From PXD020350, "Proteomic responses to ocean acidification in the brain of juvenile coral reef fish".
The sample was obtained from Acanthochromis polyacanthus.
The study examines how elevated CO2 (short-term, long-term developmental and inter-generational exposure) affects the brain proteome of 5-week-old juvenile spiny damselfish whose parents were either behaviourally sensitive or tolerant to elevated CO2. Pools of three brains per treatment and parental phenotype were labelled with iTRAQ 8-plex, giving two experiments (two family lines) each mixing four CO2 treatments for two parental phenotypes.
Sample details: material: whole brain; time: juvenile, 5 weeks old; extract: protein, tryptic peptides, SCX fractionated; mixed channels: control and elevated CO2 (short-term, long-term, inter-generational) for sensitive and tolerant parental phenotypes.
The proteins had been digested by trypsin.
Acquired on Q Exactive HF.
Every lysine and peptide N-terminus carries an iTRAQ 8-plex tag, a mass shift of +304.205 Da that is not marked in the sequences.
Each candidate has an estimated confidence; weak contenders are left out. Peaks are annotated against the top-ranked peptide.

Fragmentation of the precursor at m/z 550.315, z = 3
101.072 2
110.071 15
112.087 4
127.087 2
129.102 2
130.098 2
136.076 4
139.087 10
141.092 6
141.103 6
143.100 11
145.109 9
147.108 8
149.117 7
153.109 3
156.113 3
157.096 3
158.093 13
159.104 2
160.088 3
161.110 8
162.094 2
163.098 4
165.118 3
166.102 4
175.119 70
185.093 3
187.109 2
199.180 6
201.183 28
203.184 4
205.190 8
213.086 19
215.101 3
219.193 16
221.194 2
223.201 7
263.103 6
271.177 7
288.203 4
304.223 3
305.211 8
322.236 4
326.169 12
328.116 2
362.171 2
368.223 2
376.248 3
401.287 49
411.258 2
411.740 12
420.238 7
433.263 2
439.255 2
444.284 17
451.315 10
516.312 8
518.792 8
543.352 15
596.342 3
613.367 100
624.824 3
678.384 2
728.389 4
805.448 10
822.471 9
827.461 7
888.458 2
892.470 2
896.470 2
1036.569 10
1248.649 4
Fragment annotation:
613.367,y5
175.119,y1
401.287,y3
213.086,internal-DP
543.352,b2-17
158.093,y1-17
411.740,b4(2+)
326.169,internal-PDL
1036.569,b6
805.448,b4-17
822.471,b4
518.792,b6(2+)
516.312,y4
305.211,tag ion
827.461,y7
271.177,y2-17
263.103,internal-FD
288.203,y2
728.389,y6
1248.649,b8
112.087,R-17 immonium
185.093,internal-DP-28
596.342,y5-17
624.824,b8(2+)
215.101,internal-DV
362.171,internal-VFD
187.109,internal-DV-28
439.255,internal-PDLI
328.116,internal-DPD
Peptide candidates:
1. RVFDVDPDLIR [confident, 99%]
Intensity explained: 62%
Backbone bonds with an ion: 7 of 10
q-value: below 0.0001
Protein's organism: Acanthochromis polyacanthus
Measured neutral mass: 1647.923 Da
Order not fixed by the main ion series: R1-D4